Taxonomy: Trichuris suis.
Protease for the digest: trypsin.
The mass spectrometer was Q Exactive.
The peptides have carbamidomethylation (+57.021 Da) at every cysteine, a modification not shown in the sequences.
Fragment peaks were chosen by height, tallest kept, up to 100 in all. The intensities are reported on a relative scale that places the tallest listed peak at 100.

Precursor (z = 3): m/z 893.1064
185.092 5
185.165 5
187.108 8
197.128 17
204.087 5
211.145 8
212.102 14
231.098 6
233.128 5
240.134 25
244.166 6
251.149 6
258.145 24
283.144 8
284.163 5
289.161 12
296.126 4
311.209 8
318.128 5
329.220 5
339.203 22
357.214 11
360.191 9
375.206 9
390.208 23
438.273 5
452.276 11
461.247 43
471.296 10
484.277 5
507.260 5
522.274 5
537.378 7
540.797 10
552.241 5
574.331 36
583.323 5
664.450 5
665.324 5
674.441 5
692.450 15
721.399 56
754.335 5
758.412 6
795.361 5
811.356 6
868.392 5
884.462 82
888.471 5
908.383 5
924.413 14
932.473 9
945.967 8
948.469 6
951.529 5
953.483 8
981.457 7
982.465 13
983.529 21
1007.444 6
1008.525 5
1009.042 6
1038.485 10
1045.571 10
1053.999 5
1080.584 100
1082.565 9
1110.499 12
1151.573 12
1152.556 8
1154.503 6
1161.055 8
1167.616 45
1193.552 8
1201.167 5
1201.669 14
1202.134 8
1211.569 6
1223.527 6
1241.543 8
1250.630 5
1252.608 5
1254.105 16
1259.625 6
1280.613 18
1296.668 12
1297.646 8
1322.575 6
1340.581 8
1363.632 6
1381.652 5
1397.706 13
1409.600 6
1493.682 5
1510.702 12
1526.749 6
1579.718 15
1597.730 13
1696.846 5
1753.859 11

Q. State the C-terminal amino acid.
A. R, that is, arginine.

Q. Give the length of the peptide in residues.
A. Number of residues: 26.

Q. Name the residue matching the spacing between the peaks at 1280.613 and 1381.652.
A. Difference 101.039, in line with threonine (T) (residue mass 101.048).

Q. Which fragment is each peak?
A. 289.161: y3, 390.208: y4, 461.247: y5, 574.331: y6, 721.399: y7, 884.462: y8, 983.529: y9, 1080.584: y10, 540.797: y10^2+, 1167.616: y11, 1296.668: y12, 1397.706: y13, 1526.749: y14, 1696.846: y16, 1753.859: y17, 945.967: y18^2+, 1053.999: y20^2+, 1161.055: y22^2+, 1254.105: y24^2+, 258.145: b3, 357.214: b4, 981.457: b10, 1038.485: b11, 1151.573: b12, 1280.613: b13, 1381.652: b14, 1510.702: b15, 1597.730: b16, 240.134: b3-H2O, 339.203: b4-H2O, 438.273: b5-H2O, 1579.718: b16-H2O, 329.220: a4, 1252.608: a13, 185.092: SP internal, 187.108: VS internal, 197.128: PV internal, 231.098: ET internal, 318.128: TES internal, 360.191: PVY internal, 507.260: PVYF internal

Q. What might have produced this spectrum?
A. AVSVVDSEHGGLETESPVYFLATGGR (99%)